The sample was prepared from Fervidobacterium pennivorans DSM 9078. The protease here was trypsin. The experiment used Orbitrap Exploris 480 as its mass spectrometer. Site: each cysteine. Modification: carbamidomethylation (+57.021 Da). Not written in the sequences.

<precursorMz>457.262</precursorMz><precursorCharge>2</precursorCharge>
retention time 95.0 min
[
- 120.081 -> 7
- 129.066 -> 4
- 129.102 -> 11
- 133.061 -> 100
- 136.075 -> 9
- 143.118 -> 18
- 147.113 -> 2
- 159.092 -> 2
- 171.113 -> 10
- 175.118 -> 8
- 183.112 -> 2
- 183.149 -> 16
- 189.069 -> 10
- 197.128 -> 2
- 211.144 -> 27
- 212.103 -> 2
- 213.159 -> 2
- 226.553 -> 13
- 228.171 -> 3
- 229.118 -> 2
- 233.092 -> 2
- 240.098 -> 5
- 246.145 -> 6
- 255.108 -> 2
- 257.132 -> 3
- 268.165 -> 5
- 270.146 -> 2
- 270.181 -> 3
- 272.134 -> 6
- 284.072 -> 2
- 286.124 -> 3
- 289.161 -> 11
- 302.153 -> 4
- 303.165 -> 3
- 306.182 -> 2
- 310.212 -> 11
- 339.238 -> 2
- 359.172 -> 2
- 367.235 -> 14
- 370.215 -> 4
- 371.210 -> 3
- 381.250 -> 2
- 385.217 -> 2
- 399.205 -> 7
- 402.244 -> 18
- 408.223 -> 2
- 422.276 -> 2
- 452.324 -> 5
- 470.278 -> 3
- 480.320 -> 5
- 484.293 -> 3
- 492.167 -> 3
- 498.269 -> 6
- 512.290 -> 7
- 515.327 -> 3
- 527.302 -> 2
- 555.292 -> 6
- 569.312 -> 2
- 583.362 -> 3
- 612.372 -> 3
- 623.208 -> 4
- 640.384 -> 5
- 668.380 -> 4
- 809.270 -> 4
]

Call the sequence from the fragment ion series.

Precursor record: m/z 457.262 | charge 2+ | neutral mass 912.509 Da.

y series | from C-terminus | start H2O + H+ (19.018):
y1 133.061: +114.043 = N
y2 246.145: +113.084 = L/I
y3 303.165: +57.020 = G
y 612.372: +309.207 = a stretch that the mass alone does not identify
Step from the final y ion to the whole peptide (MH+): 301.14 = a stretch that the mass alone does not identify

b ions read from the N-terminal end; the starting point is a proton (1.007):
b2 189.069: +188.062 = a gap that fits G + M, or S + T (order open)
b3 302.153: +113.084 = L/I
b4 399.205: +97.052 = P
b5 512.290: +113.085 = L/I
b 668.380: +156.090 = a gap that fits R, or G + V (order open)
Last b -> MH+ - H2O (whole peptide): 227.13 = a gap that fits A + R, or L/I + N, or Q + V (order open)

The complement of y 303.165 lies 99.07 from b 512.290: V

Together the steps give [gap 188.062]LPLVGLN, with each open stretch written as its mass. L = Leu or Ile.

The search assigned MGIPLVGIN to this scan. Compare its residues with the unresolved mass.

MG weighs 188.062, for the gap of 188.062.
Total: 912.510 Da calculated, 912.509 Da from the precursor.

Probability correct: 99%
Peak identities:
ion	m/z
y(1)+	133.061
b(2)+	189.069
y(2)-NH3+	229.118
y(2)+	246.145
internal GIP	268.165
internal LVG	270.181
b(3)+	302.153
y(3)+	303.165
internal PLV	310.212
internal PLVG	367.235
a(4)+	371.210
internal GIPL	381.250
b(4)+	399.205
internal PLVGI	480.320
a(5)+	484.293
b(5)+	512.290
y(6)+	612.372
a(7)+	640.384
b(7)+	668.380